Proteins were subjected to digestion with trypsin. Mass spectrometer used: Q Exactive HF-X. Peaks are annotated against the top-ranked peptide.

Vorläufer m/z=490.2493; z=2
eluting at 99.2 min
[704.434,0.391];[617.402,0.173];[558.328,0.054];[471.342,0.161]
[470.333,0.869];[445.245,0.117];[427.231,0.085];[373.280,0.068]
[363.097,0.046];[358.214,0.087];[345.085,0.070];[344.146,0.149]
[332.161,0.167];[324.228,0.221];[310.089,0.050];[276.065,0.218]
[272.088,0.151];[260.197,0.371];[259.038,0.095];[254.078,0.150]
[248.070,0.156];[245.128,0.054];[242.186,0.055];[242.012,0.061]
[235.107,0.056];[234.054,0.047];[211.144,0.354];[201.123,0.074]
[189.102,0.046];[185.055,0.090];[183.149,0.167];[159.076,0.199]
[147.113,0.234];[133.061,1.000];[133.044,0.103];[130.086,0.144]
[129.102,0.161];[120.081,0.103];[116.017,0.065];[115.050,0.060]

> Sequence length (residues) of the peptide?
Residue count: 8.

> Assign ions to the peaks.
147.113 is y1; 260.197 is y2; 373.280 is y3; 470.333 is y4; 617.402 is y5; 704.434 is y6; 276.065 is b2; 363.097 is b3; 129.102 is y1-H2O; 130.086 is y1-NH3; 242.186 is y2-H2O; 345.085 is b3-H2O; 248.070 is a2; 183.149 is int. PL-CO; 211.144 is int. PL; 235.107 is int. SF; 245.128 is int. FP; 324.228 is int. PLL; 332.161 is int. SFP; 358.214 is int. FPL; 445.245 is int. SFPL; 120.081 is immonium F; 133.044 is immonium C(cam)

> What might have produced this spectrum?
  DC(cam)SFPLLK [99%]

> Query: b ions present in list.
b2 and b3.